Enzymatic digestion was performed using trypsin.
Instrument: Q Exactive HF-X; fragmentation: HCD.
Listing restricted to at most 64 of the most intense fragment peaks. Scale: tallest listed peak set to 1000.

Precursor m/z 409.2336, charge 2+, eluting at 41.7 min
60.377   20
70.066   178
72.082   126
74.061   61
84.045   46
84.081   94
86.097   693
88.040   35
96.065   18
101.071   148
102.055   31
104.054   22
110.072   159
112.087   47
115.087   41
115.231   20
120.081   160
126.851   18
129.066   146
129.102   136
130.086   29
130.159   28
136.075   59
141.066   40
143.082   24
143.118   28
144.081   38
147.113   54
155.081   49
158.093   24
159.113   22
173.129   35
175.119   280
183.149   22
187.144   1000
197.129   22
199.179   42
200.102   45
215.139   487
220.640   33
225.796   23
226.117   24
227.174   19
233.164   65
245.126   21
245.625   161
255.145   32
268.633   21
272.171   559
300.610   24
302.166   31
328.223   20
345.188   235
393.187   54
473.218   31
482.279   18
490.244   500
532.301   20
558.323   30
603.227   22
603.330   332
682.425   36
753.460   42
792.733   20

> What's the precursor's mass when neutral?
816.453 Da, obtained as 2 × (m/z − 1.00728).

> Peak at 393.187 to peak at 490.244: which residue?
The distance between the peaks is 97.057, which fits the residue mass of proline (P), 97.053.

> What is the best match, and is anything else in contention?
TILPMSR
Confidence: 95%
Runners-up: nothing close

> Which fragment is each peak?
m/z 175.12: y1
m/z 393.19: y3
m/z 490.24: y4
m/z 245.63: y4++
m/z 603.33: y5
m/z 302.17: y5++
m/z 215.14: b2
m/z 328.22: b3
m/z 158.09: y1-NH3
m/z 245.13: y2-NH3
m/z 473.22: y4-NH3
m/z 197.13: b2-H2O
m/z 74.06: a1
m/z 187.14: a2
m/z 199.18: internal IL-CO
m/z 227.17: internal IL
m/z 70.07: Imm-P
m/z 86.10: Imm-L/I
m/z 104.05: Imm-M
m/z 112.09: Imm-R-NH3

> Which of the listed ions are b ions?
b2 and b3.